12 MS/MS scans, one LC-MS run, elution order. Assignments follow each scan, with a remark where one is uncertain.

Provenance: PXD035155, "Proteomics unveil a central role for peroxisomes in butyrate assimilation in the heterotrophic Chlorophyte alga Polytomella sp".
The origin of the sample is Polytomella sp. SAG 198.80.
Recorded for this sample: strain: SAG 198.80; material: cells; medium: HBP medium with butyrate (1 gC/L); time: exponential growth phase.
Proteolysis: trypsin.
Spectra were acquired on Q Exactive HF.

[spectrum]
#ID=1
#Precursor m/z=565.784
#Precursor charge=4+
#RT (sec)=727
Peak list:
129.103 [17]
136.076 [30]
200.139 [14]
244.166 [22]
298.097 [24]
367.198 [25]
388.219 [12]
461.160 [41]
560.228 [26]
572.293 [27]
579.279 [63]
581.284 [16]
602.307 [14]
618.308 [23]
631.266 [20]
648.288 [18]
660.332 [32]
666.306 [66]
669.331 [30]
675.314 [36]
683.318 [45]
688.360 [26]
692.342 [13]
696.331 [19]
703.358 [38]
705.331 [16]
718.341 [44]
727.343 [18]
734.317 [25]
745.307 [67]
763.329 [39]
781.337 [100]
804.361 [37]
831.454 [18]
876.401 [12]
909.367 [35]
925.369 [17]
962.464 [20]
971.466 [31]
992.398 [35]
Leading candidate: none found

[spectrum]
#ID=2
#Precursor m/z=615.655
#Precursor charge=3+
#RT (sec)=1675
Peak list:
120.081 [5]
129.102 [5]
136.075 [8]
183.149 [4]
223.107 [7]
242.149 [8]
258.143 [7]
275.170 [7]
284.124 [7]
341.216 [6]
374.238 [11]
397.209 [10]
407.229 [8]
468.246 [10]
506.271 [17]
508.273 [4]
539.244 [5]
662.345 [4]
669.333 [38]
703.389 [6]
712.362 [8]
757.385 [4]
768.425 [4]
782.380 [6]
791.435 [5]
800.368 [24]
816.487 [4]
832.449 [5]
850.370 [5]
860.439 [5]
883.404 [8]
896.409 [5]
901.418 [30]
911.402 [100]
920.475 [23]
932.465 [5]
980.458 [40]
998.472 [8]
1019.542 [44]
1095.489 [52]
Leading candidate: DIKPSNLLLNSDC(+57.02)QVK isolated at M+1
P(correct): 0.55
Alternatives: other (0.45)
Fragment annotation:
374.238 y3
129.102 y1-H2O
850.370 y7
768.425 b7

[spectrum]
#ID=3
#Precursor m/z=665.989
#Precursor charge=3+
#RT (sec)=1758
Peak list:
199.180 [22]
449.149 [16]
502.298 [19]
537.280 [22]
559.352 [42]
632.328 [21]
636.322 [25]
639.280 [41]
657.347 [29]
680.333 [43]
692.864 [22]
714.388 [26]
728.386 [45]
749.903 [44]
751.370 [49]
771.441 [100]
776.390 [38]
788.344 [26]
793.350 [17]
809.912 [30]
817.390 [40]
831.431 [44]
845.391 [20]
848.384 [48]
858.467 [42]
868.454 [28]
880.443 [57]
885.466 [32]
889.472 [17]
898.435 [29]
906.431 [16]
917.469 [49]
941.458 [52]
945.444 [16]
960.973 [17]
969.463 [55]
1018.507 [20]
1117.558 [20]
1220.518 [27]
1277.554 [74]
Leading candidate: IIIDTYGGW(+31.99)GAHGGGAFSGK
P(correct): 0.40
Alternatives: other (0.60)
Fragment annotation:
1277.554 y14
680.333 y8
639.280 y14 2+
817.390 y9
199.180 a2
945.444 y11

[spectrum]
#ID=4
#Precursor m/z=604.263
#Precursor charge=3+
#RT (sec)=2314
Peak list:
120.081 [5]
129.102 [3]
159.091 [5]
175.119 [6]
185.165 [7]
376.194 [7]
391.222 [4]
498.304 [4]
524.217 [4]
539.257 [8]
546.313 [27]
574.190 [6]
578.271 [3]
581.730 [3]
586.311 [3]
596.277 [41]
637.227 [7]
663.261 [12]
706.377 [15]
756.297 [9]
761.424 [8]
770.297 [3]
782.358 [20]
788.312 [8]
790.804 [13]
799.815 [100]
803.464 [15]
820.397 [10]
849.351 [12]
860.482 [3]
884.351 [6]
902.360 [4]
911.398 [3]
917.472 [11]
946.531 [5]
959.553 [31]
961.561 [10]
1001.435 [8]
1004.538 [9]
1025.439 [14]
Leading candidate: LVSWYDNEWGYSNR with a sodium ion in place of a proton (+21.982 Da); the site is not settled
P(correct): 0.90
Fragment annotation:
799.815 y12 2+
596.277 y5
782.358 y6
1025.439 y8
790.804 y12-H2O 2+
663.261 y10 2+
849.351 y13 2+
756.297 y11 2+
539.257 y4
185.165 a2
376.194 y3
574.190 internal-SWYD(+21.98)
175.119 y1
159.091 W immonium
578.271 y5-H2O
911.398 y7
581.730 y9 2+

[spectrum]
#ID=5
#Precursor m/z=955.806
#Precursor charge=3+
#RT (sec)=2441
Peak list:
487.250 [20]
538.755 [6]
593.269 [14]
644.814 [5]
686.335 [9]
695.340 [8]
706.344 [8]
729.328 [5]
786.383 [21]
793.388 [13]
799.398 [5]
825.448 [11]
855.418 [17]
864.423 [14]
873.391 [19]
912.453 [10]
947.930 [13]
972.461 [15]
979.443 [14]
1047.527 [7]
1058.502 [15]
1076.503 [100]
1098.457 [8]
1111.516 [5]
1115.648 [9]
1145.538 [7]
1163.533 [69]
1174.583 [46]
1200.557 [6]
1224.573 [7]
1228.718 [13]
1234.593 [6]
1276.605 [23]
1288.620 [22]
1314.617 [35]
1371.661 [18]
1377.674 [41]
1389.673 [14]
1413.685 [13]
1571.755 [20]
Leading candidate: LFDLAGHTGYVNTVTISPDASLC(+71.04)ASGGK
P(correct): 0.35
Alternatives: other (0.65)
Fragment annotation:
1076.503 y11
1163.533 y12
1174.583 b11
1377.674 y14
1276.605 y13
1288.620 b12
786.383 b15-H2O 2+
1571.755 b15-H2O
1371.661 b13-H2O
1058.502 y11-H2O
1389.673 b13
979.443 y10
593.269 y6
864.423 y9
793.388 y8
912.453 b9
686.335 b13-H2O 2+
695.340 b13 2+
706.344 y7
1047.527 y21-H2O 2+
1145.538 y12-H2O
538.755 y11 2+
644.814 b12 2+

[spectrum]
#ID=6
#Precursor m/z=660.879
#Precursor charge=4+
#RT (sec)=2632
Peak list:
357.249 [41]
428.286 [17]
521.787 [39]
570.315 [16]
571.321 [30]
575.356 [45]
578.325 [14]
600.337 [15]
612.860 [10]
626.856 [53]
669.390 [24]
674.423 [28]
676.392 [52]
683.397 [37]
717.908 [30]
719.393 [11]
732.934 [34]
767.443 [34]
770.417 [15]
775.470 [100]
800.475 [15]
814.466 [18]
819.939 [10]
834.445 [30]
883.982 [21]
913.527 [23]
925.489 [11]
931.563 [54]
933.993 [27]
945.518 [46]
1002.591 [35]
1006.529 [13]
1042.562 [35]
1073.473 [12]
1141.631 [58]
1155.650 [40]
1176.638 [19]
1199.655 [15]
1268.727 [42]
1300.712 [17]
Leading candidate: VPPTLKPEHAAPLLC(+71.04)AGVTVFAPLK
P(correct): 0.40
Alternatives: other (0.60)
Fragment annotation:
775.470 y7
1141.631 b11
931.563 y9
676.392 b13 2+
945.518 y18-H2O 2+
575.356 y5
357.249 y3
1002.591 y10
732.934 b14 2+
571.321 b11 2+
674.423 y6
883.982 b17 2+
1176.638 y11
428.286 y4

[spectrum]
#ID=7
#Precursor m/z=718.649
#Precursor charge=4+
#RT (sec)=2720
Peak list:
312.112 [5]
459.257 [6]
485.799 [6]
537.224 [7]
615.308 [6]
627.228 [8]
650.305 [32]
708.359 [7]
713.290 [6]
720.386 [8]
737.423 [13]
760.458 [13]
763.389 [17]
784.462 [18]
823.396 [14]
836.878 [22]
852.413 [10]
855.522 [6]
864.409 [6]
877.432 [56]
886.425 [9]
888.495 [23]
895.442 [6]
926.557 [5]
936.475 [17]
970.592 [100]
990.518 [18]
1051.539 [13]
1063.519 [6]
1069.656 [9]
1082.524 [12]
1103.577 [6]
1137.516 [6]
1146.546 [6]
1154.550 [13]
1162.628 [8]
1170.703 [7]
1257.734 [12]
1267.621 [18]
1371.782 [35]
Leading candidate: HC(+71.04)PGAILNIISNPVNSTVPIAAETLKK
P(correct): 0.75
Alternatives: other (0.25)
Fragment annotation:
970.592 y9
877.432 b8
1371.782 y13
650.305 b6
784.462 y15 2+
990.518 b9
763.389 b7
760.458 y7
1257.734 y12
1069.656 y10
537.224 b5
1170.703 y11
485.799 y9 2+
855.522 y8-H2O
312.112 b2

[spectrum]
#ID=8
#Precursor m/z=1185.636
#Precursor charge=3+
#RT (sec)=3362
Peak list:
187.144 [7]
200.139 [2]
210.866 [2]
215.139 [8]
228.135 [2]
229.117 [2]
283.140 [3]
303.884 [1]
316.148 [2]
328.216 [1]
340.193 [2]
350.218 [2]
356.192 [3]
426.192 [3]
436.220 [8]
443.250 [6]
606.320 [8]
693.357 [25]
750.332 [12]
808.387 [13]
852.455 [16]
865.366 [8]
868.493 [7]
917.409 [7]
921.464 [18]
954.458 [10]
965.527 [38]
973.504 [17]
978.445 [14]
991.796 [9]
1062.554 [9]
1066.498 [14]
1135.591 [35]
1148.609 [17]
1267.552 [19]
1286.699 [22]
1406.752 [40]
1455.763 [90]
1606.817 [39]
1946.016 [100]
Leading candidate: TLLDSNPELYIHVIPNKAEGTLTLIDSGIGMTK isolated at M+1
P(correct): 0.85
Alternatives: other (0.15)
Fragment annotation:
1946.016 y19
1455.763 y27 2+
1406.752 y14
1606.817 y16
965.527 b17-H2O 2+
1135.591 y11
693.357 y7
921.464 y9
973.504 y19 2+
808.387 y8
215.139 b2
606.320 y6
436.220 y4
187.144 a2
443.250 b4
200.139 internal-KA
228.135 internal-GIG
350.218 internal-IHV
229.117 internal-LD
316.148 internal-LDS
328.216 b3

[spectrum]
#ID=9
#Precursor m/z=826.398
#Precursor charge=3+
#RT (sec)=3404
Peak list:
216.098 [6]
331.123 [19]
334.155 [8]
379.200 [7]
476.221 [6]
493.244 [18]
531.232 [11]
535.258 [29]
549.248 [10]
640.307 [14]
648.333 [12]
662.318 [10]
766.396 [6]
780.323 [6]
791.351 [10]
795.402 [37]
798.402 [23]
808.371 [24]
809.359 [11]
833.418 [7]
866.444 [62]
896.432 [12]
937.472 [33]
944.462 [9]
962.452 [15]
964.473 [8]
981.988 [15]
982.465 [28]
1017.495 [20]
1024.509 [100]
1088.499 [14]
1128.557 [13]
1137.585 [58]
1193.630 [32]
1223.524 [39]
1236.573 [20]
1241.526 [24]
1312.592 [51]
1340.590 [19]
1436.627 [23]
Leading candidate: TNDLAGDGTTTATVLSAAFIAEGMK with a sodium ion in place of a proton (+21.982 Da) (unlocalised)
P(correct): 0.90
Fragment annotation:
1024.509 y10
866.444 y8
1137.585 y11
1312.592 a14
1223.524 b13-H2O
795.402 y7
937.472 y9
535.258 y5
1241.526 b13
1436.627 b15-NH3
1017.495 y21 2+
1340.590 b14
331.123 b3
981.988 y20 2+
648.333 y6
944.462 y19-H2O 2+
216.098 b2

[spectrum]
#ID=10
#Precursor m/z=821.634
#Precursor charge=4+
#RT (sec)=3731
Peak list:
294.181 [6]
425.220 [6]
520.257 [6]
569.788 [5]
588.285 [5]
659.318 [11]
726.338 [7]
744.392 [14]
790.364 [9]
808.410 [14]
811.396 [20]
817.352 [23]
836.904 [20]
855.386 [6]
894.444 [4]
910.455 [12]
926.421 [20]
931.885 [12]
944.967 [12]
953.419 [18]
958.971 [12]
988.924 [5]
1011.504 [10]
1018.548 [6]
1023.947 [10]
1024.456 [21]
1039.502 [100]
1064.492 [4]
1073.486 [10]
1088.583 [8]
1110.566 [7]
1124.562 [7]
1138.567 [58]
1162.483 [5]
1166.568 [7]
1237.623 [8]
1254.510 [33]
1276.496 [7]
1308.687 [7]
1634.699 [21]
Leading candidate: IAEERPDVEVVAINDPFIDGEYMAYMFK with a sodium ion in place of a proton (+21.982 Da); the site is not settled
P(correct): 0.90
Fragment annotation:
1039.502 b9
1138.567 b10
1254.510 y10
1024.456 y17 2+ isotope
811.396 b7
836.904 b15 2+
953.419 y7
910.455 b8
931.885 y15 2+
958.971 b17 2+
659.318 y5
1073.486 y18 2+
1011.504 a9
1023.947 y17 2+
790.364 y6
1237.623 b11
1308.687 b12
294.181 y2
425.220 y3
520.257 b9 2+
588.285 y4
569.788 b10 2+
1064.492 y18-H2O 2+

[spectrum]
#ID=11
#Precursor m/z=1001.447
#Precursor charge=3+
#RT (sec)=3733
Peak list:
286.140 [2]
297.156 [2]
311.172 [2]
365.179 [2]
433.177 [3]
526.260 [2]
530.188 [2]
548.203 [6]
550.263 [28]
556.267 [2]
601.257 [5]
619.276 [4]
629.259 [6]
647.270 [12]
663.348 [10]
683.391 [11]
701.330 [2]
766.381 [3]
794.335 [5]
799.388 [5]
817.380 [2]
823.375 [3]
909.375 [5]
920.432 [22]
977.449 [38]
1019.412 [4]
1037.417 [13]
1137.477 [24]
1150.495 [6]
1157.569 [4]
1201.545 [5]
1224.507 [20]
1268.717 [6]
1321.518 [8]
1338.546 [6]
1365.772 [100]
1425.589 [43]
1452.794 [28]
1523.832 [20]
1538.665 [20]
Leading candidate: DGIM(+15.99)DVFDQIGGTVLSNSC(+57.02)GPC(+57.02)IGQW(+31.99)K
P(correct): 0.90
Fragment annotation:
1425.589 y12
977.449 y8
550.263 y4
1137.477 y9
920.432 y7
1224.507 y10
1538.665 y13
1037.417 b9
647.270 b6
663.348 y5
1321.518 y11-NH3
1338.546 y11
1150.495 b10
629.259 b6-H2O
548.203 b5
909.375 b8
794.335 b7
1019.412 b9-H2O
619.276 a6
823.375 y6
433.177 b4
365.179 y2
530.188 b5-H2O
286.140 b3

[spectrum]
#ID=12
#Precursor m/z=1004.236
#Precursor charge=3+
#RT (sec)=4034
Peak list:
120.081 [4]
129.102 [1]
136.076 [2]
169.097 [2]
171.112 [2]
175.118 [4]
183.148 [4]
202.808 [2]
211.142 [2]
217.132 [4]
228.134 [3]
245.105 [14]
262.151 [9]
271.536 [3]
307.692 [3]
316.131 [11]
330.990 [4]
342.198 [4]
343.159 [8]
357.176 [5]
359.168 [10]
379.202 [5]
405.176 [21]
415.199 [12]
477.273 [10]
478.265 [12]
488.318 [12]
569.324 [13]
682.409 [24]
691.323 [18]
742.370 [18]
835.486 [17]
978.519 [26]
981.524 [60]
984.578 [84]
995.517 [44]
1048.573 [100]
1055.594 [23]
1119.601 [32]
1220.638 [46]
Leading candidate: VQDLLLLDVAPLSLGIETAGGVM(+15.99)TVLISR isolated at M+1
P(correct): 0.90
Fragment annotation:
1048.573 y10
984.578 y10-CH4SO
1119.601 y11
682.409 b6
405.176 internal-GVM(+15.99)T
835.486 y7
569.324 b5
488.318 y4
262.151 y2
343.159 b3
357.176 internal-QDL
342.198 internal-DLL
175.118 y1
228.134 b2